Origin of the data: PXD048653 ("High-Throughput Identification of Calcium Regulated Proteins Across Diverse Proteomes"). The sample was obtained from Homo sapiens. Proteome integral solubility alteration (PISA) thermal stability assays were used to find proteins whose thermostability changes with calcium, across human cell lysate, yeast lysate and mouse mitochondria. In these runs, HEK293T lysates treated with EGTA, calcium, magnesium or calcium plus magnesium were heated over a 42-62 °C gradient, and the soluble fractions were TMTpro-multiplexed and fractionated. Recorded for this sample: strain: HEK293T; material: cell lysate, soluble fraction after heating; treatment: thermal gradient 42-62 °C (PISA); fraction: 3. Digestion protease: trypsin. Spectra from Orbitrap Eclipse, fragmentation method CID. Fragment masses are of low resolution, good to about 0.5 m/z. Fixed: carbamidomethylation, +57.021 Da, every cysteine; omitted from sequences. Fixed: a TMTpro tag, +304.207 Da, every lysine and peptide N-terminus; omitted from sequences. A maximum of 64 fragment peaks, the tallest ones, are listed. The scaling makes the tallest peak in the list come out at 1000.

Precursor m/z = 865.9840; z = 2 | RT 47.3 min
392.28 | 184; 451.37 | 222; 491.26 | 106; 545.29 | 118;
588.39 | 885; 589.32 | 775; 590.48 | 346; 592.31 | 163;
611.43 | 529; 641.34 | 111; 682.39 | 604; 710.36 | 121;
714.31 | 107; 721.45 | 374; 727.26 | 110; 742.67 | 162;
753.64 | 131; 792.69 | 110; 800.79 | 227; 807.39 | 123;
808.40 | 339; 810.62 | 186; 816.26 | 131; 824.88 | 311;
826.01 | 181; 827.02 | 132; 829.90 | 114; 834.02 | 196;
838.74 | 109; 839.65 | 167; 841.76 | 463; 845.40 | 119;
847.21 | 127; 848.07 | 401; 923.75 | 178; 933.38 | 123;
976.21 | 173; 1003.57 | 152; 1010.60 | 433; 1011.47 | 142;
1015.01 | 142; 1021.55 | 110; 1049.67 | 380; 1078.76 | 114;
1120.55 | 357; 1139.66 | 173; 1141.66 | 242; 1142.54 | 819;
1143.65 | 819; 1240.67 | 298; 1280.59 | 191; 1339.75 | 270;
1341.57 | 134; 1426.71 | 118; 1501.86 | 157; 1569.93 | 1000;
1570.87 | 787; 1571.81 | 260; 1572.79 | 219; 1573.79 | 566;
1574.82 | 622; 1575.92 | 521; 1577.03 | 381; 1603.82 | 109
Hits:
* SVTESLQACK 0.70
* SVTESIQACK 0.25
These differ only by I and L, which have the same mass.
Peak labels, taking the likeliest candidate: 392.28 (b1) | 451.37 (y1) | 491.26 (b2) | 592.31 (b3) | 611.43 (y2) | 682.39 (y3) | 721.45 (b4) | 808.40 (b5) | 810.62 (y4) | 1010.60 (y6) | 1011.47 (y6 M+1) | 1049.67 (b7) | 1120.55 (b8) | 1139.66 (y7) | 1240.67 (y8) | 1280.59 (b9) | 1339.75 (y9)